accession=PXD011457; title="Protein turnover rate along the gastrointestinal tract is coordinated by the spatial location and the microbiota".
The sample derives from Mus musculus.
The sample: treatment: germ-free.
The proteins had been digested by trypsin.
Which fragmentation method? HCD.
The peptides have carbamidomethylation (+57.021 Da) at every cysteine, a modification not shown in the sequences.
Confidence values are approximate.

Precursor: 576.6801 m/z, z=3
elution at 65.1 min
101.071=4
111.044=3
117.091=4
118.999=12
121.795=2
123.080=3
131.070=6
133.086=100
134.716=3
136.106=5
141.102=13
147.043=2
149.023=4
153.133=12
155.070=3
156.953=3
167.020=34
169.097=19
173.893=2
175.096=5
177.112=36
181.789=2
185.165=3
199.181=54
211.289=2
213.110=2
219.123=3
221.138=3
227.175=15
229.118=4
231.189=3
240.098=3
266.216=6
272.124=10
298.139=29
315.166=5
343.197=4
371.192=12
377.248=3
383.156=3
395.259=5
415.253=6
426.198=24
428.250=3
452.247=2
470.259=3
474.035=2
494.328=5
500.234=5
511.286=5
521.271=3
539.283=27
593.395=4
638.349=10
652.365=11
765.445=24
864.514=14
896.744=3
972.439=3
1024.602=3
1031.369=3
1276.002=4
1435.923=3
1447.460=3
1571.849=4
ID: IIPAEQLVVGDVVEIK(+6) [0.99]
Elemental formula: C73[13C]6H136N18O24
Monoisotopic mass: 1727.0176 Da
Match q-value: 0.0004
Protein's organism: Mus musculus
Measured neutral mass: 1727.018 Da
Annotation: imm. Q (101.07), y1-17 (136.11), y1 (153.13), a2 (199.18), b2 (227.18), y2 (266.22), internal-VGD (272.12), internal-PAE (298.14), internal-EQL (371.19), b4-18 (377.25), b4 (395.26), internal-PAEQ (426.20), internal-EQLV (470.26), y4 (494.33), internal-PAEQL (539.28), y5 (593.40), internal-PAEQLV (638.35), b6 (652.37), b7 (765.45), b8 (864.51)